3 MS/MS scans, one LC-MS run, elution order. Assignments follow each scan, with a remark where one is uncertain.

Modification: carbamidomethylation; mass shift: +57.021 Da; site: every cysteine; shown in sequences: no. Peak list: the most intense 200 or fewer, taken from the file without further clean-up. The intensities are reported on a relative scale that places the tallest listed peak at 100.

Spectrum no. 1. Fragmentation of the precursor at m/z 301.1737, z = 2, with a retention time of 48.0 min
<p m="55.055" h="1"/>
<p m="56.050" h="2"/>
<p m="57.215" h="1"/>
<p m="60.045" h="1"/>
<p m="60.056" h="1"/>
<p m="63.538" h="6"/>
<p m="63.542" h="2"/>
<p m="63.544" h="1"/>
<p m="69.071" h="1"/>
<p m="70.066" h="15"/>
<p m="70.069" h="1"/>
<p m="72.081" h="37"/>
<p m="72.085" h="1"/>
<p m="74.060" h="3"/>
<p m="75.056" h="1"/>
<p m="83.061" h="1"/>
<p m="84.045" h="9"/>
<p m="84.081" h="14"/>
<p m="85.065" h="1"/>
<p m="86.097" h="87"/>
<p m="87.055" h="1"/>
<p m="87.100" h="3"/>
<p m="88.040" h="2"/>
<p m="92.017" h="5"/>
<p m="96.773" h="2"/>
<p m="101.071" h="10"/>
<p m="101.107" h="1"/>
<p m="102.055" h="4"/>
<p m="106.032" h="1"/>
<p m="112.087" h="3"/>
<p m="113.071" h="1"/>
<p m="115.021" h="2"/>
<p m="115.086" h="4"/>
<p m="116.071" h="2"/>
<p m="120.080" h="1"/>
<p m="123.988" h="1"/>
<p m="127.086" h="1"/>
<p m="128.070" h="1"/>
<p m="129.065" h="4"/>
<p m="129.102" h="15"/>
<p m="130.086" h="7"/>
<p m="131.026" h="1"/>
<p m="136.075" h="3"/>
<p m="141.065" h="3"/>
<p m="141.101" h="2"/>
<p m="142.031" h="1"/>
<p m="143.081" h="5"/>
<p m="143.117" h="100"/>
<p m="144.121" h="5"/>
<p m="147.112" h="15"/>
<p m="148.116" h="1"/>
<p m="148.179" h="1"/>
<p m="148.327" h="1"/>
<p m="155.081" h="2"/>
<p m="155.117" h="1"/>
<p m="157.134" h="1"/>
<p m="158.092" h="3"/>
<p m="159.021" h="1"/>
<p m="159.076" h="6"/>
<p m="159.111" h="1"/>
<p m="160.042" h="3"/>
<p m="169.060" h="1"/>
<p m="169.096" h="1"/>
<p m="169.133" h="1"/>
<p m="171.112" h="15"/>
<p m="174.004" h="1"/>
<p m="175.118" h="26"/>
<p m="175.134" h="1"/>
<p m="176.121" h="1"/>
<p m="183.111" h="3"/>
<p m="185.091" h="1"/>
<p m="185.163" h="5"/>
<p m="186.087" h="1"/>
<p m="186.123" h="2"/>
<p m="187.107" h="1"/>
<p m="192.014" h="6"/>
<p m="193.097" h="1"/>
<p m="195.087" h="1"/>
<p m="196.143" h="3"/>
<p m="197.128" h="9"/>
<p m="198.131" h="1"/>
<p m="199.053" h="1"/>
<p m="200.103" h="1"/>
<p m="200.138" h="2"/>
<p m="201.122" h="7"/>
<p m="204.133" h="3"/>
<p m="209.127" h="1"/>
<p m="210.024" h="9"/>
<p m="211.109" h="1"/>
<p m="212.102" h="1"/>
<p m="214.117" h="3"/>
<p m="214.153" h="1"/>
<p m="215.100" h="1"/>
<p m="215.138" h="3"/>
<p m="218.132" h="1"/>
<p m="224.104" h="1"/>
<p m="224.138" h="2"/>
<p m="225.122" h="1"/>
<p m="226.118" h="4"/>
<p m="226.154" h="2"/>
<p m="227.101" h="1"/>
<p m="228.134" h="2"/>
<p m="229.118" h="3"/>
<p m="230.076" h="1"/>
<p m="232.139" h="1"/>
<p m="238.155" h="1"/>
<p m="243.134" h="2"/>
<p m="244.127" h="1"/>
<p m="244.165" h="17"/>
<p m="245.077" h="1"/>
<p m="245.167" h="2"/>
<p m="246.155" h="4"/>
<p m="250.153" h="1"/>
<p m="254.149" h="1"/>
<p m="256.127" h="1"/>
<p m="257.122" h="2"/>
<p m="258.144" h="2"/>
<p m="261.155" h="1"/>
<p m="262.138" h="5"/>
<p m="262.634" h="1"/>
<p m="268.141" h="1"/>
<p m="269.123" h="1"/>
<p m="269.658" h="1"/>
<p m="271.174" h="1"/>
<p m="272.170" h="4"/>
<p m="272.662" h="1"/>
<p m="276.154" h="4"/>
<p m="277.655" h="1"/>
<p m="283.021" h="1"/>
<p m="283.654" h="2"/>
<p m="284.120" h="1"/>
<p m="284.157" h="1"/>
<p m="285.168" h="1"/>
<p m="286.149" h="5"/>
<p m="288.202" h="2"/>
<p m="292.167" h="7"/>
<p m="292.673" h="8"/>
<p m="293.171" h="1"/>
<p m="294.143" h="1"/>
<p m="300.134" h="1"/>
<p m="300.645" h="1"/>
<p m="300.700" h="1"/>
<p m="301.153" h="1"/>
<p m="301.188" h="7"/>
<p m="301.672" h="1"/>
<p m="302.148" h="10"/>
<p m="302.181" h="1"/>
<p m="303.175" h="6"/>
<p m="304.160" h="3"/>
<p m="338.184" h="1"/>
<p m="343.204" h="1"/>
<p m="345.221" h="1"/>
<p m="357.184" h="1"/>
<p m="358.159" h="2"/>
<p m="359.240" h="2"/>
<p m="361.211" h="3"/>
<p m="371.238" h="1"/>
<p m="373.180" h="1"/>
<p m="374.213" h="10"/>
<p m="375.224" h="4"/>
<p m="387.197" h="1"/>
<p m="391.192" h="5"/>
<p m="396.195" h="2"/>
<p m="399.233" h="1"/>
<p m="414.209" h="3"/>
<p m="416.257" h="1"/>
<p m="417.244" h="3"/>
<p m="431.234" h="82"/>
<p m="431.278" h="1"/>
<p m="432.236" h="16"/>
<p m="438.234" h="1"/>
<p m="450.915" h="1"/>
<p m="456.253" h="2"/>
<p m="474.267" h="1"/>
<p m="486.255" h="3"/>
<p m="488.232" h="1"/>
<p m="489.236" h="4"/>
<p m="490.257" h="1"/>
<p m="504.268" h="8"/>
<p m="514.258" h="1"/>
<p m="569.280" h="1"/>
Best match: unknown

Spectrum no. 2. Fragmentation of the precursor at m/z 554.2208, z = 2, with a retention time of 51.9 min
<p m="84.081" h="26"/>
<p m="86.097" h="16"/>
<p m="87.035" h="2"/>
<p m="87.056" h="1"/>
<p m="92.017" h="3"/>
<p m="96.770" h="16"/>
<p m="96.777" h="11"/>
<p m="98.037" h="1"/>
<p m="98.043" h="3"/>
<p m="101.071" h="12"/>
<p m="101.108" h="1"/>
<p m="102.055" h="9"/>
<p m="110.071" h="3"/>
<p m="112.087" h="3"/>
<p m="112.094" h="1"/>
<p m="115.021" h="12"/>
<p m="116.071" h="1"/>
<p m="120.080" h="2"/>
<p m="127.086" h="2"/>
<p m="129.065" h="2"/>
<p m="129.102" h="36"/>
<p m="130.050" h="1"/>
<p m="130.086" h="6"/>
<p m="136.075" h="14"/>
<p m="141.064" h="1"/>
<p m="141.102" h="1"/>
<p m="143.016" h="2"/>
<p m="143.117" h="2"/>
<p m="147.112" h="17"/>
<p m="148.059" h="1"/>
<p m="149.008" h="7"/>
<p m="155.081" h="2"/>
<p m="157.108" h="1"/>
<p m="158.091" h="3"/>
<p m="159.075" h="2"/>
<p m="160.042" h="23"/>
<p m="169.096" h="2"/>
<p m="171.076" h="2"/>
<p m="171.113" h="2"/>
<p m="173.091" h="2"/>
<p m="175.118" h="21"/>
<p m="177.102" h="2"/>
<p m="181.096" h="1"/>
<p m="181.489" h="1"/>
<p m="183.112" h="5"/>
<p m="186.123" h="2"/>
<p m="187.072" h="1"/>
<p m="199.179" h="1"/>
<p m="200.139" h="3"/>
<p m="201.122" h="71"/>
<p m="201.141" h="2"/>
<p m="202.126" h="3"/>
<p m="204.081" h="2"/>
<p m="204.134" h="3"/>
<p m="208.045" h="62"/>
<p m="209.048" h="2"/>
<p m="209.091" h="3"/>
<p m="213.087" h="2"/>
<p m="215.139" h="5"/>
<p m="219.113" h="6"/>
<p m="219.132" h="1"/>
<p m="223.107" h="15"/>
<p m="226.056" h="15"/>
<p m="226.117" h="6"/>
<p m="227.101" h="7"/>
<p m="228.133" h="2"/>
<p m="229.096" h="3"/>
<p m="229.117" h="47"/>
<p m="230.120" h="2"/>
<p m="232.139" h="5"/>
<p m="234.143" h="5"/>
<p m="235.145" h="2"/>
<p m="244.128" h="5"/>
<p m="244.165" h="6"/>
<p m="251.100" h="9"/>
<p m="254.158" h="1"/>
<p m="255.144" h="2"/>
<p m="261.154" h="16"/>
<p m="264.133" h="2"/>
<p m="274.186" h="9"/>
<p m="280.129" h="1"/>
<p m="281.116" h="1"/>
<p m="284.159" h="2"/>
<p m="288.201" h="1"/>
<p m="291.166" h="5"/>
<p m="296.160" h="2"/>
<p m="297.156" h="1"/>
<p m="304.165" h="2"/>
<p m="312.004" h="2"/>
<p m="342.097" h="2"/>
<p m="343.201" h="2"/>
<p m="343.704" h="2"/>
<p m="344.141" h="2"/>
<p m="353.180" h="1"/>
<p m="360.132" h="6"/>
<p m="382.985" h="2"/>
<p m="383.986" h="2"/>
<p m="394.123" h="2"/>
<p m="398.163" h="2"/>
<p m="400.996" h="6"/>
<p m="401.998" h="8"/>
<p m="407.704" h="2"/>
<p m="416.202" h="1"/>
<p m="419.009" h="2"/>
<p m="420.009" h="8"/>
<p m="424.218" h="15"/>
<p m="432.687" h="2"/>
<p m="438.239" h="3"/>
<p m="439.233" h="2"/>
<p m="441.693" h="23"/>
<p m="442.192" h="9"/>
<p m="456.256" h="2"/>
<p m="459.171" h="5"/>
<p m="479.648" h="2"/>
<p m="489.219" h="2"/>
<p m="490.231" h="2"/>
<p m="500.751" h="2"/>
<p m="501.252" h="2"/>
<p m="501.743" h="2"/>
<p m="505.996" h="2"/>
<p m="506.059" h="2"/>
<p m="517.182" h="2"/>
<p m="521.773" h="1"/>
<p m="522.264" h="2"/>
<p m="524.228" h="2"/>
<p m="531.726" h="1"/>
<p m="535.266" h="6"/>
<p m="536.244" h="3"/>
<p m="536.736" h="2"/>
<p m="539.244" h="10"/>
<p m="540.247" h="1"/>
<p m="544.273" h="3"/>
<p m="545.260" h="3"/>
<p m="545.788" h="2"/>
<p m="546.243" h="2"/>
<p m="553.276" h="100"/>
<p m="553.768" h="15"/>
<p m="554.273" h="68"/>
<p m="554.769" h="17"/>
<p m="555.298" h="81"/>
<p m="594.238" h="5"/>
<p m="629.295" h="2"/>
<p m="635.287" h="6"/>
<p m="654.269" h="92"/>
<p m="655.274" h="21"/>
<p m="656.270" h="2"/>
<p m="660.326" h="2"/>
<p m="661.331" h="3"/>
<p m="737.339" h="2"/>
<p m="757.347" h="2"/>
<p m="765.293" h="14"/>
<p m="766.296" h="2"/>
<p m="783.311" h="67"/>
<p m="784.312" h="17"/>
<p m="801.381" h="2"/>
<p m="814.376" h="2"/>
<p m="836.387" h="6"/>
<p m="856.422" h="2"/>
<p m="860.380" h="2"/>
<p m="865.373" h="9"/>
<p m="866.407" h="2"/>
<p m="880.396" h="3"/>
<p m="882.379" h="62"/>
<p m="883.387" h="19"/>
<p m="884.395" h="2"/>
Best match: not identified

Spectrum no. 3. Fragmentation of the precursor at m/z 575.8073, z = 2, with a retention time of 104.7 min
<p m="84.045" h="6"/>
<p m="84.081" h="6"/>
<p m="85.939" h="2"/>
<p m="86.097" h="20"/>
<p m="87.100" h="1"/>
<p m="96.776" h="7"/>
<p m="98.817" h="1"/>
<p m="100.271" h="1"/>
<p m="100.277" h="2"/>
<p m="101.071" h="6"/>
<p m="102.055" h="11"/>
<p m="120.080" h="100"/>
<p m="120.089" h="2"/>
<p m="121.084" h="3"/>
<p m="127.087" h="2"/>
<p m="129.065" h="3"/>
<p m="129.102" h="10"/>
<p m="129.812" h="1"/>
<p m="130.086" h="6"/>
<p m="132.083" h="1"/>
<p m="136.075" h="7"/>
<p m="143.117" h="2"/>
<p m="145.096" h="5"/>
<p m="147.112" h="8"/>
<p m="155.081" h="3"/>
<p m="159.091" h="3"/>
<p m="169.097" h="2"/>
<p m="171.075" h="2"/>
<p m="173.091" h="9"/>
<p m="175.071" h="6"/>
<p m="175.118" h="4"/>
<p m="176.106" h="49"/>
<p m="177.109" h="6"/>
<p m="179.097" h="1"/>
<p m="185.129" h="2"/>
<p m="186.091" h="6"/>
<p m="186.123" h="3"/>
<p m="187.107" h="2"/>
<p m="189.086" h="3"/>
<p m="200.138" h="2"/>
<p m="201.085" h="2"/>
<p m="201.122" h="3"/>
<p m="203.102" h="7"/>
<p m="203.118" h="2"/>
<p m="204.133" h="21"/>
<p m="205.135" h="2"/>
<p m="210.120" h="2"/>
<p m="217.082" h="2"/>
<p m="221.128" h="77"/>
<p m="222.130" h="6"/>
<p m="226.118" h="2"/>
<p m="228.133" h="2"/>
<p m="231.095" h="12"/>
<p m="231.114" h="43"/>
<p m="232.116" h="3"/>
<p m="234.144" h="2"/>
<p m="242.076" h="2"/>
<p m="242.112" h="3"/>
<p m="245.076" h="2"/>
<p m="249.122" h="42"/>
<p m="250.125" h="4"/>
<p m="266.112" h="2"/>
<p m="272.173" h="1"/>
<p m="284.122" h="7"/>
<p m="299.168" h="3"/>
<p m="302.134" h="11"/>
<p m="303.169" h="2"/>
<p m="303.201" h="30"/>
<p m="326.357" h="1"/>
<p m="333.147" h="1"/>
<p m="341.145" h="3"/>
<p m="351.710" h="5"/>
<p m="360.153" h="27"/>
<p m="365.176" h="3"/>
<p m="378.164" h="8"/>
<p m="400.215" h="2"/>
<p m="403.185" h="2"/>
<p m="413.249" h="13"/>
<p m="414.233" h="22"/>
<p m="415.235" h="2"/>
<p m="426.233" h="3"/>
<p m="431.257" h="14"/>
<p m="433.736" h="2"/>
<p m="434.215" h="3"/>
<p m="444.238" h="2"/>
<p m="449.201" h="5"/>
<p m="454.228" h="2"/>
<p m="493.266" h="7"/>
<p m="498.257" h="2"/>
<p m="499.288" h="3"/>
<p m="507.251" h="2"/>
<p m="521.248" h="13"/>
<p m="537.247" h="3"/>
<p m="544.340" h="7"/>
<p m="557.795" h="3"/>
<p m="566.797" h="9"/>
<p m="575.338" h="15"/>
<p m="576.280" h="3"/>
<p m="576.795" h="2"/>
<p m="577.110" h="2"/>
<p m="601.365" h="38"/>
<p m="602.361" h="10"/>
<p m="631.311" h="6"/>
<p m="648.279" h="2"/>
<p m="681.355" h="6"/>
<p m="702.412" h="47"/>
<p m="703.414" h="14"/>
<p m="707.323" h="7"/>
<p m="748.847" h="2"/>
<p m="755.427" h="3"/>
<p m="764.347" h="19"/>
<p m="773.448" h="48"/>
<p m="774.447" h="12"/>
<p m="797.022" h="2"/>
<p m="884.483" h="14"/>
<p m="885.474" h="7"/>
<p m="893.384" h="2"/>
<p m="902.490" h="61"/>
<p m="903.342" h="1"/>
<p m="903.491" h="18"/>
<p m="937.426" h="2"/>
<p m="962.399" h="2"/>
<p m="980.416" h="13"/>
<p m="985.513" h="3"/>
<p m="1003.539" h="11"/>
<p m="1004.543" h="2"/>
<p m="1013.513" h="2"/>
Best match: not identified

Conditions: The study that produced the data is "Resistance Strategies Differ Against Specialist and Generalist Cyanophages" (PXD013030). Recorded for this sample: organism: Synechococcus; treatment: cyanophage infection. The enzyme used for digestion was trypsin. MS instrument: Q Exactive | fragmentation: HCD.